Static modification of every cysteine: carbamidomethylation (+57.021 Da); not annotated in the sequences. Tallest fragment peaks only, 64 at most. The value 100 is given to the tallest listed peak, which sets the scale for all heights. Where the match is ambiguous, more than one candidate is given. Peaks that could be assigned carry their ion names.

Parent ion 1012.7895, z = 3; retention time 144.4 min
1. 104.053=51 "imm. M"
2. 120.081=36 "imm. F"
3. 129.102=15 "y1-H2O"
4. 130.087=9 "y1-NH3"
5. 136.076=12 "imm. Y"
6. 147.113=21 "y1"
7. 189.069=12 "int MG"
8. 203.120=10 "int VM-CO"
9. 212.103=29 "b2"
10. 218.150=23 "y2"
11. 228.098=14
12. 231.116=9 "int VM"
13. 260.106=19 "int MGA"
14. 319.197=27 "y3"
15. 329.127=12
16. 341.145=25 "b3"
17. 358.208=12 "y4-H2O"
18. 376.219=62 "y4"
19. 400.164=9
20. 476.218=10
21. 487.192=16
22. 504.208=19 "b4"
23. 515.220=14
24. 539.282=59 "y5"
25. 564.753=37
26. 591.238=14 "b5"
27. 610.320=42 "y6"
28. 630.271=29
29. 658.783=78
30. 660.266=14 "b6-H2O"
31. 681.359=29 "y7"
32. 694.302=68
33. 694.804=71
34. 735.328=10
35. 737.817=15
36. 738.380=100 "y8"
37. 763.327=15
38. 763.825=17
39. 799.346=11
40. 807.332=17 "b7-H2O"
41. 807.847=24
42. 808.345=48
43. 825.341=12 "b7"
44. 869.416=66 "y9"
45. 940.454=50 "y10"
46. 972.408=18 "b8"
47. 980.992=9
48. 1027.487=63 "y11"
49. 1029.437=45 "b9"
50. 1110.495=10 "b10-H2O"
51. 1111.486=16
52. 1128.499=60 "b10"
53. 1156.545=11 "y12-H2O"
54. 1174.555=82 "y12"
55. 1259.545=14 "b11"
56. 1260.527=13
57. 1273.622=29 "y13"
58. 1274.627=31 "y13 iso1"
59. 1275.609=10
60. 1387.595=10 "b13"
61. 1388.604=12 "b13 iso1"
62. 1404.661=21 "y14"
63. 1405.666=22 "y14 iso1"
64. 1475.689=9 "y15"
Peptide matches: {"NPEYSSFFGVMGASSAMVFSAMGAAYGTAK": 0.90, "PNEYSSFFGVMGASSAMVFSAMGAAYGTAK": 0.10}
Modifications: none; Formula: C135H198N32O42S3; Calculated monoisotopic mass: 3035.3504 Da; Error: -1.2 ppm; Cleavages seen: 25 of 29; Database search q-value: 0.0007

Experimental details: Sampled organism(s): Mus musculus. Proteolysis: trypsin.